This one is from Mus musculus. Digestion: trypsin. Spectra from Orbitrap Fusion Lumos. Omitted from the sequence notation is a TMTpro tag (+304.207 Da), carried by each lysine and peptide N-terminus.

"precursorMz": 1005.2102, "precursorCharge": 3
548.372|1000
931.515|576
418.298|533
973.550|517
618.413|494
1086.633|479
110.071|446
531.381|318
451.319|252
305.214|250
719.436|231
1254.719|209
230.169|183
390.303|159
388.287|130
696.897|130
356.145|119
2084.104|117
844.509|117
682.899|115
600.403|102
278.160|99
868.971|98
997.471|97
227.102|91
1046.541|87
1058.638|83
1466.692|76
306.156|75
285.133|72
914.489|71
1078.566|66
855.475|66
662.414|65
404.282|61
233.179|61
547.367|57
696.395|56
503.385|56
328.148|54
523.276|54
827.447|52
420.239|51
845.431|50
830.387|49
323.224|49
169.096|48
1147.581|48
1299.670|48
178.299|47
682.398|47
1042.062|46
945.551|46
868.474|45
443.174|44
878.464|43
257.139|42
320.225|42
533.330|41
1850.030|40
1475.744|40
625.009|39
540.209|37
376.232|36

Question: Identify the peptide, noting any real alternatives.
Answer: LISPEELPAHFGGTLTDPDGNPK
ID confidence: confident

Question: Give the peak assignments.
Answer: 110.071 is H immonium, 169.096 is internal PA, 227.102 is internal PE, 257.139 is internal HF-CO, 285.133 is internal HF, 305.214 is whole tag, 306.156 is internal PAH, 356.145 is internal PEE, 390.303 is a1, 418.298 is b1, 443.174 is internal SPEE, 451.319 is y1, 503.385 is a2, 531.381 is b2, 548.372 is y2, 600.403 is b3-H2O, 618.413 is b3, 662.414 is y3, 696.395 is b10++, 719.436 is y4, 844.509 is b5, 868.474 is b14-H2O++, 914.489 is y6-NH3, 931.515 is y6, 945.551 is a6, 973.550 is b6, 1042.062 is b17++, 1046.541 is y7, 1058.638 is a7, 1086.633 is b7, 1147.581 is y8, 1254.719 is b9

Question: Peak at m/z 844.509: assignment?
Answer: m/z 844.509 is due to b5, that is, the first 5 residues (LISPE), charge 1+.

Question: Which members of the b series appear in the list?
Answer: b1, b2, b3, b5, b6, b7, b9, b10 and b17.